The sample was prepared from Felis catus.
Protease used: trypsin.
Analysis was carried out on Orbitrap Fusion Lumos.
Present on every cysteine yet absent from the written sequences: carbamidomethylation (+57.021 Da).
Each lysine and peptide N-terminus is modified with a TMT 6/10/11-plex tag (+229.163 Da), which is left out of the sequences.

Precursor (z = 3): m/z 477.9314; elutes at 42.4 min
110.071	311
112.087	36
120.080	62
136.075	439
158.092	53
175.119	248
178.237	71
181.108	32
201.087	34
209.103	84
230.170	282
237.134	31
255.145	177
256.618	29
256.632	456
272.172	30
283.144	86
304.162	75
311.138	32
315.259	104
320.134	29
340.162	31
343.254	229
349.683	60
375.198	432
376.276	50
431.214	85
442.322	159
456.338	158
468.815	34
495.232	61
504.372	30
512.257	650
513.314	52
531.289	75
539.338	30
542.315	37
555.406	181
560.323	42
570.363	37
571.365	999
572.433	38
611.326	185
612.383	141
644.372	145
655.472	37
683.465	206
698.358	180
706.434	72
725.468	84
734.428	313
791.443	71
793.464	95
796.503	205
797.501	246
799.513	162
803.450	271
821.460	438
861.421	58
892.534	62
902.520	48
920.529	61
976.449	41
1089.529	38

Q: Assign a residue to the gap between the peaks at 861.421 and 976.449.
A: The match is aspartate (D): gap 115.028, residue mass 115.027.

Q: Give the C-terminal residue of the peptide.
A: Arginine, symbol R.

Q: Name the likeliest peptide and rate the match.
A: ILDYSVHAER
Conf.: confident, 99%
Alternative assignments: nothing close

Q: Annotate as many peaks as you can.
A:
y1	175.119
y2	304.162
y3	375.198
y4	512.257
y4^2	256.632
y5	611.326
y6	698.358
y6^2	349.683
y7	861.421
y7^2	431.214
y8	976.449
y9	1089.529
b1	343.254
b2	456.338
b3	571.365
b4	734.428
b5	821.460
b6	920.529
y1-NH3	158.092
y4-NH3	495.232
b5-H2O	803.450
b6-H2O	902.520
a1	315.259
a4	706.434
a5	793.464
a6	892.534
internal HA-CO	181.108
internal AE	201.087
internal HA	209.103
internal VH	237.134
imm(H)	110.071
imm(R-NH3)	112.087
imm(Y)	136.075
cleaved tag	230.170

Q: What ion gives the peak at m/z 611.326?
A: m/z 611.326 corresponds to y5, i.e. the last 5 residues (VHAER), charge 1+.